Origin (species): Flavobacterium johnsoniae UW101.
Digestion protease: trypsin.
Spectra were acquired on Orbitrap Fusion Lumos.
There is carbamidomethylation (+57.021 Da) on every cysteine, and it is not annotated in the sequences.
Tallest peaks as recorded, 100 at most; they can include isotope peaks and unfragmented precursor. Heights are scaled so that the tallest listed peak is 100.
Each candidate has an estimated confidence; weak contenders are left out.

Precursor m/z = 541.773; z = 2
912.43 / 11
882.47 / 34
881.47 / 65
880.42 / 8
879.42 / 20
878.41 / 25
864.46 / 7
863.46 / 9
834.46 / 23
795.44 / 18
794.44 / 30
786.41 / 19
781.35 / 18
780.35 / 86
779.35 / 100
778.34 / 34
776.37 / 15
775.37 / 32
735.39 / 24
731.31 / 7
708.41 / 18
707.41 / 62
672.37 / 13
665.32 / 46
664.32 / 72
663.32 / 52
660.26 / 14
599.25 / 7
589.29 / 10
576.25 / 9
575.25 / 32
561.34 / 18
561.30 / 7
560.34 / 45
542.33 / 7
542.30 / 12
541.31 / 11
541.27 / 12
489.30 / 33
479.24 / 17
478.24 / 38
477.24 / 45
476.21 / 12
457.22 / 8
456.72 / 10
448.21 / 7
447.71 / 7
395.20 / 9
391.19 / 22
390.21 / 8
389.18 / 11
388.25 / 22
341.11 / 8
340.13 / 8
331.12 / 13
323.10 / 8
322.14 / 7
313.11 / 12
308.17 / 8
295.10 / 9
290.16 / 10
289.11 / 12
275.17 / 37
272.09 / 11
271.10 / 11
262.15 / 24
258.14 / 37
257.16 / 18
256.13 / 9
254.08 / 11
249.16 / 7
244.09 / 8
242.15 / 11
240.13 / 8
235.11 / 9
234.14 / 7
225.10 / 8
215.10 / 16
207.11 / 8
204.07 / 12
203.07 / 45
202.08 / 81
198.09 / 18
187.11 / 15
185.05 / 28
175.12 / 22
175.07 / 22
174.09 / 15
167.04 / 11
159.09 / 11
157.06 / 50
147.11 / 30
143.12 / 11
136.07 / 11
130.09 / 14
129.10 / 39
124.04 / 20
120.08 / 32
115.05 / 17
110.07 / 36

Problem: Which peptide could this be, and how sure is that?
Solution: SNSSFATIQK [confident]

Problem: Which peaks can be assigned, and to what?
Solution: imm. F at 120.08, y1-H2O at 129.10, y1-NH3 at 130.09, y1 at 147.11, a2 at 174.09, b2-NH3 at 185.05, b2 at 202.08, y2-H2O at 257.16, y2-NH3 at 258.14, b3-H2O at 271.10, b3-NH3 at 272.09, y2 at 275.17, b3 at 289.11, internal-SSF at 322.14, y3 at 388.25, y4 at 489.30, y5 at 560.34, y5+i at 561.34, y6 at 707.41, y6+i at 708.41, y7 at 794.44, y7+i at 795.44, y8-H2O at 863.46, y8-H2O+i at 864.46, y8 at 881.47, y8+i at 882.47
Looks chimeric with: SDVDWSQSR, 2+, precursor 540.24. Ions: y1 at 175.12, b2 at 203.07, y2 at 262.15, y3 at 390.21, y4 at 477.24, y5 at 663.32, y6 at 778.34